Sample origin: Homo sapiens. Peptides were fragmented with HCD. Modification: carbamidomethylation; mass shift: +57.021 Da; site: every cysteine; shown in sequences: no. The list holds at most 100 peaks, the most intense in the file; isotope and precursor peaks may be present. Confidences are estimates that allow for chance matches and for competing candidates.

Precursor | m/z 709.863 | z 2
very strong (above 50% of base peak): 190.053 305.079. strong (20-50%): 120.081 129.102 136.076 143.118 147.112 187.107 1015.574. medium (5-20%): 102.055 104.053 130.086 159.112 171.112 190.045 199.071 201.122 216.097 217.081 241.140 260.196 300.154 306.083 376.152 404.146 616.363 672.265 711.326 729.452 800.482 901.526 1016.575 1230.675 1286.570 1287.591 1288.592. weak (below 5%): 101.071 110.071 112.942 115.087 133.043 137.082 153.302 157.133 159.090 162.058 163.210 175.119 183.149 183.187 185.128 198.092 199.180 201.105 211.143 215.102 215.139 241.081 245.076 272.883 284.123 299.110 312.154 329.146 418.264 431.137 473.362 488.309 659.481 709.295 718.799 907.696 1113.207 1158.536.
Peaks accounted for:
| m/z | ion |
|---|---|
| 147.112 | y1 |
| 260.196 | y2 |
| 488.309 | y4 |
| 616.363 | y5 |
| 729.452 | y6 |
| 800.482 | y7 |
| 901.526 | y8 |
| 1015.574 | y9 |
| 190.053 | b1 |
| 305.079 | b2 |
| 404.146 | b3 |
| 129.102 | y1-H2O |
| 130.086 | y1-NH3 |
| 241.081 | b2-CH4SO |
| 672.265 | b6-H2O |
| 162.058 | a1 |
| 376.152 | a3 |
| 157.133 | int. AL-CO |
| 185.128 | int. AL |
| 187.107 | int. DV-CO |
| 215.102 | int. DV |
| 216.097 | int. NT |
| 329.146 | int. DVN |
| 101.071 | Imm-Q |
| 102.055 | Imm-E |
| 104.053 | Imm-M |
| 306.083 | b2 13C |
| 1016.575 | y9 13C |
Candidate: [+42.0106]-M[+15.9949]DVNTALQEVLK (confidence 99%)
PTMs: acetylation on the N-terminus and oxidation on M1
Share of listed intensity explained: 61%
Cleavages seen: 10 of 11
Protein match: Small ribosomal subunit protein eS12 (RPS12, P25398)
Residues: 12-23
Organism: Homo sapiens
Neutral mass: 1417.711 Da
Stretches of unproven order: E9-V10